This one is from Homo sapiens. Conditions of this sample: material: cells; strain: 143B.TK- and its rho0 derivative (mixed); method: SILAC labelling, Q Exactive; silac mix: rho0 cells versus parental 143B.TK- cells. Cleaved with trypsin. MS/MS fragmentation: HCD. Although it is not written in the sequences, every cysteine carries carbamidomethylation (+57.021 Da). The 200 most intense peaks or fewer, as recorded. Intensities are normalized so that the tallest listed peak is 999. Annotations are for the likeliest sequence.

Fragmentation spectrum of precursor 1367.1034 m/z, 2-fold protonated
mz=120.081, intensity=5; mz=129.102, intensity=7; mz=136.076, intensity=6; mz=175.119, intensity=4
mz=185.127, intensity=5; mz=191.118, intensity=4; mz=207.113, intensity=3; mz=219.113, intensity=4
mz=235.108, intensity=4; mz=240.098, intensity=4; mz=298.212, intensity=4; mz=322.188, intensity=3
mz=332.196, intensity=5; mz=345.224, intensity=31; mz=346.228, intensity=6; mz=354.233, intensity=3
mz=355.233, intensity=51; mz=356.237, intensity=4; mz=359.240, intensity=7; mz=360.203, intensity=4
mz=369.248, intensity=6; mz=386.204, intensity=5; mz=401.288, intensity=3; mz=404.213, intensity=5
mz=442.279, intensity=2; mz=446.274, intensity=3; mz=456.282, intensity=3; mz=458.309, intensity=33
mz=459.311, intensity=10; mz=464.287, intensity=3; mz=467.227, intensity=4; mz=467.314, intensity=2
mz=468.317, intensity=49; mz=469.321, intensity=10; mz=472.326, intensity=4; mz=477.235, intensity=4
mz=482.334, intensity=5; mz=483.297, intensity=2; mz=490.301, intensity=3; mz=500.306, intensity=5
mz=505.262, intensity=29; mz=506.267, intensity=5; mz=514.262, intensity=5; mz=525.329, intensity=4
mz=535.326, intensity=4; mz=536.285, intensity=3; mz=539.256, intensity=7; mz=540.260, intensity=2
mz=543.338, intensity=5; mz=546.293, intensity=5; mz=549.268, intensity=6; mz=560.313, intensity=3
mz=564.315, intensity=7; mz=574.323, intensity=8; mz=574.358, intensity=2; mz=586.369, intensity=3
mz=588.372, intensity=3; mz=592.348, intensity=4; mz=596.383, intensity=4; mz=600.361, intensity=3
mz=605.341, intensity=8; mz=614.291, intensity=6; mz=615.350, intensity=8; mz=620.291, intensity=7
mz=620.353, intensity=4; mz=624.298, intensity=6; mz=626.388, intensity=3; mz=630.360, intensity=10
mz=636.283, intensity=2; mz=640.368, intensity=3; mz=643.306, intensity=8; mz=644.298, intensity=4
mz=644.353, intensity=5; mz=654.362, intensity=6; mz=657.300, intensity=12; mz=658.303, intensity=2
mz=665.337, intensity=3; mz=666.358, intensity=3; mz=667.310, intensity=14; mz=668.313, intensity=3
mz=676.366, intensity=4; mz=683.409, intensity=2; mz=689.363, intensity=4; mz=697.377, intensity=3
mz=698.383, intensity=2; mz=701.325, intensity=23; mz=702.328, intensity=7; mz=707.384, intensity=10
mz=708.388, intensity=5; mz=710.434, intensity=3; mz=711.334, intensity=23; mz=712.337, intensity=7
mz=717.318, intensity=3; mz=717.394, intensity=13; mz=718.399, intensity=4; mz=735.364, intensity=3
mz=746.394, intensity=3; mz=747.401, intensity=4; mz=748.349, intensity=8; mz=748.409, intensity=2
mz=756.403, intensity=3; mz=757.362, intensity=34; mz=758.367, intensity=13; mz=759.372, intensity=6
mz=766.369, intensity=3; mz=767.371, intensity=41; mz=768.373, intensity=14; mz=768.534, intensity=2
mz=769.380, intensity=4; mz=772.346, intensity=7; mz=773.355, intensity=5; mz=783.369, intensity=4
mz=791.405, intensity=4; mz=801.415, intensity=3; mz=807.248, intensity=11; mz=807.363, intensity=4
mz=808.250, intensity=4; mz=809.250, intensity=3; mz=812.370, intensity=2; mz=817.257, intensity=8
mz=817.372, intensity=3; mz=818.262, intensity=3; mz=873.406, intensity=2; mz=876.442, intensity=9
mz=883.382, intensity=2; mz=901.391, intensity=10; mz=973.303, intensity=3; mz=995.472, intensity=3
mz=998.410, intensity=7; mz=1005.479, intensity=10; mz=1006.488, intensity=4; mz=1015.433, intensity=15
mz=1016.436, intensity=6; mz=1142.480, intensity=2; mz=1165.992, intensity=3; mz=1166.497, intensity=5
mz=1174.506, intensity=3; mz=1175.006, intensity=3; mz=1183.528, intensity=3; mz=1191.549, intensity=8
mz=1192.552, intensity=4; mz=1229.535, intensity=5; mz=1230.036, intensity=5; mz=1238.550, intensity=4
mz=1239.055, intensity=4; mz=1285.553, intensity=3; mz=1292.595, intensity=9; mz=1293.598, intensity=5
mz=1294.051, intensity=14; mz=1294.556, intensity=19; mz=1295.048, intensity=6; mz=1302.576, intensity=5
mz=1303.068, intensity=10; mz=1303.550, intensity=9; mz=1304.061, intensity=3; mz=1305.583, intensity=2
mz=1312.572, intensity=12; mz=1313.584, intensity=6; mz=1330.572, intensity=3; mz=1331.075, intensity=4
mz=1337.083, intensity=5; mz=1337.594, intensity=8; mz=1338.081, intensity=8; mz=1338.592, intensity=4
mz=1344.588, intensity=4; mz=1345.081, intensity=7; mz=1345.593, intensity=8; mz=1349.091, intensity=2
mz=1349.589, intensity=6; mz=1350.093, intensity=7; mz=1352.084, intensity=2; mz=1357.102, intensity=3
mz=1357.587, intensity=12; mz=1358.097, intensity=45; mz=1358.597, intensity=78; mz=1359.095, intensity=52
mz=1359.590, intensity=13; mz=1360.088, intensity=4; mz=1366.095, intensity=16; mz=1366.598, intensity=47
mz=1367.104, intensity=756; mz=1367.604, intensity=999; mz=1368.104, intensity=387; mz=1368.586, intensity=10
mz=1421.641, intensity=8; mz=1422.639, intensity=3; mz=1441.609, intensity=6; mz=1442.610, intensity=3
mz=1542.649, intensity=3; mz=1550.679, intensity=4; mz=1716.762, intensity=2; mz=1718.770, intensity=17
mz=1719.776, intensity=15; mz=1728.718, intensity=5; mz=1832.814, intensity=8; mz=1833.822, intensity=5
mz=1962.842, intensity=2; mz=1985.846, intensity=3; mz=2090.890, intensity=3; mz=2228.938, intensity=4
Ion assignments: 404.213 y3 +QEK; 505.262 y4 +T; 620.291 y5 +D; 748.349 y6 +Q; 876.442 y7 +K; 1005.479 y8 +E; 1191.549 y10 +GE; 1292.595 y11 +T; 1421.641 y12 +E; 1550.679 y13 +E; 1718.770 y15 +PA; 1832.814 y16 +N; 2090.890 y18 +EE; 1174.506 y20++ +QE; 1238.550 y21++ +K; 1302.576 y22++ +Q; 386.204 b3 +(+42.01)-SQK; 514.262 b4 +Q; 643.306 b5 +E; 772.346 b6 +E; 901.391 b7 +E; 1015.433 b8 +N; 1183.528 b10 +PA; 1312.572 b11 +E; 1441.609 b12 +E; 1542.649 b13 +T; 1728.718 b15 +GE; 1985.846 b17 +EK; 2228.938 b19 +QD; 1229.535 b21++ +TQ; 1294.051 b22++ +E; 129.102 y1-H2O; 1165.992 y20-NH3++; 240.098 b2-H2O; 883.382 b7-H2O; 998.410 b8-NH3; 1166.497 b10-NH3; 1358.097 parent-H2O++; 1367.104 parent++; 506.267 y4 isotope; 773.355 b6 isotope; 1006.488 y8 isotope; 1016.436 b8 isotope; 1175.006 y20++ isotope; 1192.552 y10 isotope; 1230.036 b21++ isotope; 1239.055 y21++ isotope; 1293.598 y11 isotope; 1294.556 b22++ isotope; 1295.048 b22++ 2nd isotope; 1303.068 y22++ isotope; 1313.584 b11 isotope; 1358.597 parent-H2O++ isotope; 1359.095 parent-H2O++ 2nd isotope; 1359.590 parent-H2O++ 3rd isotope; 1367.604 parent++ isotope; 1368.104 parent++ 2nd isotope; 1422.639 y12 isotope; 1442.610 b12 isotope; 1719.776 y15 isotope; 1833.822 y16 isotope
Peptide candidates:
  (+42.01)-SQKQEEENPAEETGEEKQDTQEK: almost certain, 99%
Mods: acetylation on the N-terminus; Share of listed intensity explained: 74%; Source protein: Alpha-endosulfine (ENSA, O43768); Organism: Homo sapiens; Observed mass: 2732.192 Da